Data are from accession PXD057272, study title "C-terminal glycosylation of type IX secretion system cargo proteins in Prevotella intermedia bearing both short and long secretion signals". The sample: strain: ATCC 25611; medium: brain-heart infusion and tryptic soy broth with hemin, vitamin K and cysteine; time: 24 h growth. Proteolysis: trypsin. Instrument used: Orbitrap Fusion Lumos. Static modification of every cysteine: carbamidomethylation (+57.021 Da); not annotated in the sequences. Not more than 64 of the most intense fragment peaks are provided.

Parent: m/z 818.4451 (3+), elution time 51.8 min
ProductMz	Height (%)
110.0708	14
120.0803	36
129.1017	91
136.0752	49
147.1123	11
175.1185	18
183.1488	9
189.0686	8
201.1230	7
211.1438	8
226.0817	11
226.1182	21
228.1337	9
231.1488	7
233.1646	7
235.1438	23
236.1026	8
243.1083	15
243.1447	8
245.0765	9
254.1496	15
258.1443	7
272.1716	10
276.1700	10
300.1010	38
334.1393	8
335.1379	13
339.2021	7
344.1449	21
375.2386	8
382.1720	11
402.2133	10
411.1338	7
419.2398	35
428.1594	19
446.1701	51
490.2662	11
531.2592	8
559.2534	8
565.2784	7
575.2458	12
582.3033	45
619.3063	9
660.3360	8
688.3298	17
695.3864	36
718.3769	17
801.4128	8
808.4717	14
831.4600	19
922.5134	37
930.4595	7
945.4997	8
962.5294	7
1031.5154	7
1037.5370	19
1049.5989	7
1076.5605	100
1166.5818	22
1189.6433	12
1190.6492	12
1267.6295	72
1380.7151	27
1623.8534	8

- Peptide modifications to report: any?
  No modifications to list.

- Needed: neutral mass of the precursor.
  From (m/z − 1.00728) × 3 we get 2452.313 Da.

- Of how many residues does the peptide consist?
  Residues: 20.

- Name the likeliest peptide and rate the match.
  KFVDEVLNKITEDNLIYPFR [fairly high]

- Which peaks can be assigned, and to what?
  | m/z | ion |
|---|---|
| 120.0803 | imm. F |
| 136.0752 | imm. Y |
| 175.1185 | y1 |
| 228.1337 | internal-LN |
| 243.1447 | internal-NK |
| 245.0765 | internal-DE |
| 276.1700 | b2 |
| 344.1449 | internal-VDE |
| 375.2386 | b3 |
| 402.2133 | y3-NH3 |
| 419.2398 | y3 |
| 490.2662 | b4 |
| 565.2784 | y4-NH3 |
| 582.3033 | y4 |
| 619.3063 | b5 |
| 695.3864 | y5 |
| 718.3769 | b6 |
| 808.4717 | y6 |
| 831.4600 | b7 |
| 922.5134 | y7 |
| 945.4997 | b8 |
| 1037.5370 | y8 |
| 1166.5818 | y9 |
| 1267.6295 | y10 |
| 1380.7151 | y11 |

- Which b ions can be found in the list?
  b2, b3, b4, b5, b6, b7 and b8.

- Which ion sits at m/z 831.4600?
  It is b7 at m/z 831.4600: the first 7 residues (KFVDEVL), charge 1+.

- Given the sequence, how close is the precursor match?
  Calculated m/z 818.4407 implies an error of +5.4 ppm.